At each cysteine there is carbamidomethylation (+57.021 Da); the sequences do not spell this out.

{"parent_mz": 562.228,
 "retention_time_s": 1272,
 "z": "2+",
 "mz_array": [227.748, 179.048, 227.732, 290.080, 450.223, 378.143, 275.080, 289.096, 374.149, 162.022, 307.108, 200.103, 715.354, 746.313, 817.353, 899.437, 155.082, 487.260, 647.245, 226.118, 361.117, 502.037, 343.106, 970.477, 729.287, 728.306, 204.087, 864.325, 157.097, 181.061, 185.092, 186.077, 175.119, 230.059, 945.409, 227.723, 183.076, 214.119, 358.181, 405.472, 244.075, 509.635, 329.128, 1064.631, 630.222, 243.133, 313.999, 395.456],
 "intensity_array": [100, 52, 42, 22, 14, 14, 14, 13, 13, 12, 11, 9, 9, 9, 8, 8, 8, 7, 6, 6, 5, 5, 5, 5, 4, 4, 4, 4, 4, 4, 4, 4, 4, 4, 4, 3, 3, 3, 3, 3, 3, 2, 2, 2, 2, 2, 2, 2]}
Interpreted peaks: y1 +C 179.05, y2 +Q 307.11, y3 +A 378.14, b2 +CN 275.08, b3 +V 374.15, b6 +SEG 647.25, b7 +V 746.31, b8 +A 817.35, b9 +Q 945.41, y2-H2O 289.10, y2-NH3 290.08, y3-NH3 361.12, b6-NH3 630.22, b7-H2O 728.31, b7-NH3 729.29
Shortlist: {"CNVSEGVAQC": "high"}
Formula: C42H70N14O18S2
Monoisotopic mass: 1122.4434 Da
Share of listed intensity explained: 38%
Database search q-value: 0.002
Peptide ends: one end was not made by the enzyme
Residues whose order the peaks leave open: C1-N2, S4-G6

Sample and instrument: The peptides come from proteins digested with trypsin. Tandem mass spectra were obtained by HCD.